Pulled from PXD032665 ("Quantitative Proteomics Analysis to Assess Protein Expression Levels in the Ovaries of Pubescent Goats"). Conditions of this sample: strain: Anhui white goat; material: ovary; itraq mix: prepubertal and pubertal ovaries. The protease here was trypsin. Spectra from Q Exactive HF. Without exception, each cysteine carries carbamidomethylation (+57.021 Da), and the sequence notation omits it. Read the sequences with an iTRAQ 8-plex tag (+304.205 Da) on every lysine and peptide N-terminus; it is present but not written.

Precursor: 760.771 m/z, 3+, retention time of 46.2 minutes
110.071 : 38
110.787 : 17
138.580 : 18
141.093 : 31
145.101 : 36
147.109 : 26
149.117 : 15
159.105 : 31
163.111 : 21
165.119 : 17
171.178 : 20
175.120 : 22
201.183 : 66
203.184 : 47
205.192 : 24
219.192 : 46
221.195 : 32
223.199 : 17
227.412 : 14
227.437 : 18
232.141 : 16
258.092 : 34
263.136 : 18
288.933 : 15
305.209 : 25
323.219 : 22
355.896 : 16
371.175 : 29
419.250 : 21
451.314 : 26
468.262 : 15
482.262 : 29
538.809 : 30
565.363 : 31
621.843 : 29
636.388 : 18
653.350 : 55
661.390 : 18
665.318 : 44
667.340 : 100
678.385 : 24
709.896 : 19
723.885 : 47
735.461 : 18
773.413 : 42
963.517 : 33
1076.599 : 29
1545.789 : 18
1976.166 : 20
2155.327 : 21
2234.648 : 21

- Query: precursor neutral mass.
  Take the m/z, subtract 1.00728, multiply what remains by 3, and you get 2279.291 Da.

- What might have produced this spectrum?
  EFRPEIPCIVVANK
Certainty: 99%

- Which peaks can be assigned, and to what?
  b8²⁺ 667.340; b9²⁺ 723.885; b10²⁺ 773.413; b5 963.517; y2 565.363; b6²⁺ 538.809; b6 1076.599; internal IPC 371.175; b5²⁺ 482.262; y1 451.314; intact tag 305.209; y4 735.461; y3 636.388